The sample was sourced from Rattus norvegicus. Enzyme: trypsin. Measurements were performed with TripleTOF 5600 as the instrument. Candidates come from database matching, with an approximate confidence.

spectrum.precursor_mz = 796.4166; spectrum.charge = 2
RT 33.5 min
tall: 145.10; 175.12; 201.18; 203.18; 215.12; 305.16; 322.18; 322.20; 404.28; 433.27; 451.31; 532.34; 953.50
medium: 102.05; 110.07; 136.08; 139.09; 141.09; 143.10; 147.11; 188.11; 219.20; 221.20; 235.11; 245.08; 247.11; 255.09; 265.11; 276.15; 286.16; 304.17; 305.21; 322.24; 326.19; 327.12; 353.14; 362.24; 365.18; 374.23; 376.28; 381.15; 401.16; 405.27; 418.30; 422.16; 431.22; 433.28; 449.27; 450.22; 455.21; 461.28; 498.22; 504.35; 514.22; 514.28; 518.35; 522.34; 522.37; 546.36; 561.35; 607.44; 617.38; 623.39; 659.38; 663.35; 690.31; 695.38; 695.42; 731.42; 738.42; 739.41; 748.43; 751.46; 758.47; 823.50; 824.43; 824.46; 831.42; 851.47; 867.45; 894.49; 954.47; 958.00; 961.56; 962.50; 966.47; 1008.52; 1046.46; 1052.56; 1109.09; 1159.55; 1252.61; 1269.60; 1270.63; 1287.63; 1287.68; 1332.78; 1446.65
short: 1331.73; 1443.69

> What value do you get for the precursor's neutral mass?
Using (m/z − 1.00728) × 2, the mass is 1590.819 Da.

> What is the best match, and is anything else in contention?
[+304.2054]-QLANYNFDFR - high

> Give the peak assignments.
[(322.18, "y2"), (433.27, "b1"), (175.12, "y1"), (305.16, "y2-NH3"), (546.36, "b2"), (1270.63, "b8"), (1159.55, "y9"), (405.27, "a1"), (617.38, "b3"), (305.21, "intact tag"), (136.08, "immonium Y"), (518.35, "a2"), (731.42, "b4"), (1046.46, "y8"), (1252.61, "b8-H2O"), (894.49, "b5"), (1008.52, "b6")]